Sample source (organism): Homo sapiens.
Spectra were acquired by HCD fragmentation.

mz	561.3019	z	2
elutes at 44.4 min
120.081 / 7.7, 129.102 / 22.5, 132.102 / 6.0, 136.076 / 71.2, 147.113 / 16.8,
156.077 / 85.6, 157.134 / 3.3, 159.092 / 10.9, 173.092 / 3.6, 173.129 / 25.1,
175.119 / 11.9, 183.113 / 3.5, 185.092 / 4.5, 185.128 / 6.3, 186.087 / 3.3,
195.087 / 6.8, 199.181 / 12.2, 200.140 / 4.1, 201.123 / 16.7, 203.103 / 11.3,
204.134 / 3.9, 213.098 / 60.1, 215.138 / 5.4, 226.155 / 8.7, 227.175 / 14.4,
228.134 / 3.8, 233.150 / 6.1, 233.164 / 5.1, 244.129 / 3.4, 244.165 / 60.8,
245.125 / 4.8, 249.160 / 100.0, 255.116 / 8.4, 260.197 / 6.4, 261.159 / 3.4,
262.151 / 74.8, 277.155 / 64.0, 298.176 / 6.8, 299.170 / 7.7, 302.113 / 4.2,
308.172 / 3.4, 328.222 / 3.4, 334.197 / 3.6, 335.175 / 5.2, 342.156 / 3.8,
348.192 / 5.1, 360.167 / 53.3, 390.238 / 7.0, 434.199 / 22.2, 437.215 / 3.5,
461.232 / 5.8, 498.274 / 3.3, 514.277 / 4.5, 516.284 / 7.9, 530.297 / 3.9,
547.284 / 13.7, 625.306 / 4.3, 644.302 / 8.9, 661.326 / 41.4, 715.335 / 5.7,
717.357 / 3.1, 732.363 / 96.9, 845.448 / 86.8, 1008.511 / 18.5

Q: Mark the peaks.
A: y1 +R at 175.12; y2 +S at 262.15; y4 +GD at 434.20; y5 +L at 547.28; y6 +N at 661.33; y7 +A at 732.36; y8 +I at 845.45; y9 +Y at 1008.51; b2 +LY at 277.16; b3 +I at 390.24; y2-NH3 at 245.13; y6-NH3 at 644.30; y7-NH3 at 715.34; a2 at 249.16; internal-IA-CO at 157.13; internal-IA at 185.13; internal-AN at 186.09; internal-NL-CO at 200.14; internal-NL at 228.13; internal-IAN at 299.17; internal-YIA at 348.19; immonium Y at 136.08

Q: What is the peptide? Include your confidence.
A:
1. LYIANLGDSR [0.99]

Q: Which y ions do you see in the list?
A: y1, y2, y4, y5, y6, y7, y8 and y9.

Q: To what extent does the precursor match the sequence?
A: The expected m/z is 561.3011, making the error +1.4 ppm.

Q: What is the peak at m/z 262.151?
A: Peak at m/z 262.151, assigned y2: the last 2 residues (SR), charge 1+.